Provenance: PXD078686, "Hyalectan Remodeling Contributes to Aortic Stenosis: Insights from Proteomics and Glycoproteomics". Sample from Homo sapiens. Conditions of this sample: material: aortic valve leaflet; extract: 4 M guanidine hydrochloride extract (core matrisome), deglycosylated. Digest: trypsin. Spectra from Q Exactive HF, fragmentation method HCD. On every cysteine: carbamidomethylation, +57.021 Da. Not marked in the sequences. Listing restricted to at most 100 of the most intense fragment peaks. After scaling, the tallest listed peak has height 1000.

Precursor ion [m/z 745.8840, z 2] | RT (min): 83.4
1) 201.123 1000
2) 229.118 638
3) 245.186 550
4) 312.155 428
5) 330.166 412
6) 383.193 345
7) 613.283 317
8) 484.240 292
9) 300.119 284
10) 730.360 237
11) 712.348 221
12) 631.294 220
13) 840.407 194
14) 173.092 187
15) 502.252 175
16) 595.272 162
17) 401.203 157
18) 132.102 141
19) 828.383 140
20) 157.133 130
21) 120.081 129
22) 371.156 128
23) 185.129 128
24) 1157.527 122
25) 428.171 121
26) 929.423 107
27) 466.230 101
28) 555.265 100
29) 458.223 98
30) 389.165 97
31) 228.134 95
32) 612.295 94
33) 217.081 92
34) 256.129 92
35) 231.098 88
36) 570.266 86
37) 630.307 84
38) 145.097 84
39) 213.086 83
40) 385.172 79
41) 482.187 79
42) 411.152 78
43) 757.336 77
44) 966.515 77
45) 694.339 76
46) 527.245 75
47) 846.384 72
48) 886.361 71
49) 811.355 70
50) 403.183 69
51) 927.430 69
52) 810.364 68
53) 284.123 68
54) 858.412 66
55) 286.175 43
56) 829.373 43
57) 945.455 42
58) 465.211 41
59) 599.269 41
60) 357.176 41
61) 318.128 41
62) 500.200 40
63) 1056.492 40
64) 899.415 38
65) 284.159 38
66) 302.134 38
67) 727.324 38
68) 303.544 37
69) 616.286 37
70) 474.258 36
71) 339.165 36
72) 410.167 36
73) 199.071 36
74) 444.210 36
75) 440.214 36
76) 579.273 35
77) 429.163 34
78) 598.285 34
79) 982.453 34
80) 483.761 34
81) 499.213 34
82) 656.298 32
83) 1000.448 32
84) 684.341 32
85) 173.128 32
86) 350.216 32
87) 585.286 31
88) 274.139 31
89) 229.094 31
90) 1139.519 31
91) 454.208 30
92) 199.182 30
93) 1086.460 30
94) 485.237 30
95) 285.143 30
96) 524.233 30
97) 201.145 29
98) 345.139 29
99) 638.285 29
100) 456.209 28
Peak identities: 132.10: y_1 +L; 245.19: y_2 +L; 229.12: b_2 +DL; 330.17: b_3 +T; 401.20: b_4 +A; 502.25: b_5 +T; 631.29: b_6 +E; 730.36: b_7 +V; 858.41: b_8 +Q; 945.46: b_9 +S; 312.16: b_3-H2O; 383.19: b_4-H2O; 484.24: b_5-H2O; 613.28: b_6-H2O; 712.35: b_7-H2O; 840.41: b_8-H2O; 1056.49: b_10-H2O; 1157.53: b_11-H2O; 201.12: a_2; 474.26: a_5; 145.10: internal TA-CO; 157.13: internal AL-CO; 173.09: internal TA; 185.13: internal AL; 199.07: internal SE-H2O; 213.09: internal TE-H2O; 217.08: internal SE; 228.13: internal VQ; 231.10: internal TE; 256.13: internal TAT-H2O; 274.14: internal TAT; 284.12: internal ATE-H2O; 286.18: internal LTA; 300.12: internal SET-H2O; 302.13: internal ATE; 318.13: internal SET; 339.17: internal EVQ-H2O; 345.14: internal QSE; 357.18: internal EVQ; 389.17: internal SETA; 403.18: internal TATE; 444.21: internal EVQS; 458.22: internal TEVQ
Ranked matches:
1. DLTATEVQSETALL - high, 99%
Modified residues: none; Formula: C63H107N15O26; Bond coverage: 10 of 13; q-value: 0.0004; Protein match: Tenascin (TNC, P24821); Residues the ladder does not order: D1-L2, E10-A12